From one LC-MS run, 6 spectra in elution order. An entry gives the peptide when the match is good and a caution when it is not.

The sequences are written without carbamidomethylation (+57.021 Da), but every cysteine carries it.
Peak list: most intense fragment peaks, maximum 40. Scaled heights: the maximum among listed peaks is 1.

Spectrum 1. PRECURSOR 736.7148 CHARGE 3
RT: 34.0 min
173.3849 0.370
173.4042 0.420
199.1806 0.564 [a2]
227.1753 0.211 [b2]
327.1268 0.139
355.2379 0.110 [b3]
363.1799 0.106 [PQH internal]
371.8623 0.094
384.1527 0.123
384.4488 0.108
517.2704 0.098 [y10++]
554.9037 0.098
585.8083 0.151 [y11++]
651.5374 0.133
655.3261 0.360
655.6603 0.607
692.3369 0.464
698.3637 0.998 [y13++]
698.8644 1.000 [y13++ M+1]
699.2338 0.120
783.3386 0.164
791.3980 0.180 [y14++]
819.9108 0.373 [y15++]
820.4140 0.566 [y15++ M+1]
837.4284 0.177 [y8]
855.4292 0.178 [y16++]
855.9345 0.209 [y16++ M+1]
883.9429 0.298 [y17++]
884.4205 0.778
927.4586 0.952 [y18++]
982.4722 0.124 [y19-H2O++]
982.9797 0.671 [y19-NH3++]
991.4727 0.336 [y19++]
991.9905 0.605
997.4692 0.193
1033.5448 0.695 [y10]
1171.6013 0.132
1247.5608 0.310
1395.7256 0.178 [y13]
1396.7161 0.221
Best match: LIQSGAGWPQHPVGGSYLANR - high, 99%
Precursor mass error: -0.5 ppm; Species: Ferrimicrobium acidiphilum; Observed mass: 2207.123 Da

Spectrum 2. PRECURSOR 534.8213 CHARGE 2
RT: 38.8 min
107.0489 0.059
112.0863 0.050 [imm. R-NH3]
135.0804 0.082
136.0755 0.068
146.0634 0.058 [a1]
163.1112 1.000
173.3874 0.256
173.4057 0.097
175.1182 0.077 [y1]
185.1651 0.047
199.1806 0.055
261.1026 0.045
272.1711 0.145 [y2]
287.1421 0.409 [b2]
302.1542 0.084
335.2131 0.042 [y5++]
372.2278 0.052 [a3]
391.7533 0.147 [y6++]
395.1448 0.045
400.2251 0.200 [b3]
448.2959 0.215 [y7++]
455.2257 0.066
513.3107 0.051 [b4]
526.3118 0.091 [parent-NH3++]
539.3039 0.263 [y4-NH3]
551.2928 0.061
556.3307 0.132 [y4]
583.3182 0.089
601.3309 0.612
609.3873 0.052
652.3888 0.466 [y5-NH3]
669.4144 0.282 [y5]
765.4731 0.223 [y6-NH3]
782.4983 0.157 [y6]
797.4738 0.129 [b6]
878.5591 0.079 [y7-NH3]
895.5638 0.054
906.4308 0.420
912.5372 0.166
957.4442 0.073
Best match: [+42.0106]-MLIIQRPR - high, 99%
Precursor mass error: +0.6 ppm; Species: Ferrimicrobium acidiphilum; Observed mass: 1067.628 Da

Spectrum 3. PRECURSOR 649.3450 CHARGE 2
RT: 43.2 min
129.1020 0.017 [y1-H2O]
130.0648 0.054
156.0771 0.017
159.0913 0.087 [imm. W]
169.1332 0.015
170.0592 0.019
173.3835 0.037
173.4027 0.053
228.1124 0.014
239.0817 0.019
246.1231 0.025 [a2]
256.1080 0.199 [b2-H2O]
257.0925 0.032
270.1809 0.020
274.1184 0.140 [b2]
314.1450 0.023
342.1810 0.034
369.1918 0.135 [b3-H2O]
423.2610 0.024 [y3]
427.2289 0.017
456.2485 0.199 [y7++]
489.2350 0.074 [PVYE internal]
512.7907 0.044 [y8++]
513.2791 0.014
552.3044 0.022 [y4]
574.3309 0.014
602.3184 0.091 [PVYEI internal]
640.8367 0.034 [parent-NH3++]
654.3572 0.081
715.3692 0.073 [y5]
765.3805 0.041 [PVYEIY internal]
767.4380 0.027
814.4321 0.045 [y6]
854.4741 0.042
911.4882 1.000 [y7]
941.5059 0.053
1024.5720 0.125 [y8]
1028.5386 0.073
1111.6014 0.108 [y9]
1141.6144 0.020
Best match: WSIPVYEIYK - high, 99%
Precursor mass error: +0.0 ppm; Species: Ferrimicrobium acidiphilum; Observed mass: 1296.675 Da

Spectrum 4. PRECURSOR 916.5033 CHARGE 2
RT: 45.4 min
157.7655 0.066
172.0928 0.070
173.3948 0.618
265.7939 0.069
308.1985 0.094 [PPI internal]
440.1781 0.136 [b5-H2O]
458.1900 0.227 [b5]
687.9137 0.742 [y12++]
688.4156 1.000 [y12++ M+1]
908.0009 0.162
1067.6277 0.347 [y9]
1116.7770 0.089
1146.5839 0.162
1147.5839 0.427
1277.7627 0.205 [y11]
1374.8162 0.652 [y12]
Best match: SPEGSPPIPLVIEFPPR - low, 60%
Observed mass: 1830.992 Da

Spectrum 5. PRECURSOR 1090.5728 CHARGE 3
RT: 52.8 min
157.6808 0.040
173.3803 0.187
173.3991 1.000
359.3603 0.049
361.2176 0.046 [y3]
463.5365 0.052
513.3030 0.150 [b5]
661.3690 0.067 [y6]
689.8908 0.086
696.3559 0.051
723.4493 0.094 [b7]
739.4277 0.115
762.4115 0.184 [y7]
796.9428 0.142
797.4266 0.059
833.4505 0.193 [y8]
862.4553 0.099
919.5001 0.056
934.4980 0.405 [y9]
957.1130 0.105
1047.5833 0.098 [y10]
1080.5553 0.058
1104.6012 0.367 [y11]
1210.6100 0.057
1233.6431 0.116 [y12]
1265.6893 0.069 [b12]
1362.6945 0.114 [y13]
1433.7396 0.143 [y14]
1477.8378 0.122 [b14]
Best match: LISQAPISAQQQLVDMLAEEGITATQATVSR - fairly high, 90%
Precursor mass error: -0.2 ppm; Species: Ferrimicrobium acidiphilum; Observed mass: 3268.697 Da

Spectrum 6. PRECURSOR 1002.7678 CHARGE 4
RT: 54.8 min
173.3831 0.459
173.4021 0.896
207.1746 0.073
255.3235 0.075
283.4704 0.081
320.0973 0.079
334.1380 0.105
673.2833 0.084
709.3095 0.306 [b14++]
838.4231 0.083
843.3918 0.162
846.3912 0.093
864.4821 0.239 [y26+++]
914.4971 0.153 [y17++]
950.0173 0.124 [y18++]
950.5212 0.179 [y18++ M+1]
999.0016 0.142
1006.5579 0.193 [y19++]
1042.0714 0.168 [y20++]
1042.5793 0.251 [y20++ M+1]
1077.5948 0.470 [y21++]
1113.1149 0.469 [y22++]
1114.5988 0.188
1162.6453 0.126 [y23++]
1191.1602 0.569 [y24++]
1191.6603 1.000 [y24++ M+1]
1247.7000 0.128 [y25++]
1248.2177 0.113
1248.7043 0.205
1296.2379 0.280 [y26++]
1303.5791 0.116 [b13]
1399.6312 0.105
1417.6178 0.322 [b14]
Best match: EWTVGSHGGTYGANPIGVAAAIATIDVIKEEGLVENAAAR - fairly high, 90%
Precursor mass error: +0.8 ppm; Species: Ferrimicrobium acidiphilum; Observed mass: 4007.042 Da

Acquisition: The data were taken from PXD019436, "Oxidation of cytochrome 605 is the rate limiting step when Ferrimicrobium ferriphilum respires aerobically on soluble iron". The material is from Ferrimicrobium acidiphilum DSM 19497. Sample conditions: run type: fraction series; strain: DSM 19497; material: cells; fraction: basic reverse phase fraction 02. The digest was prepared with trypsin. Acquired on Orbitrap Fusion with HCD.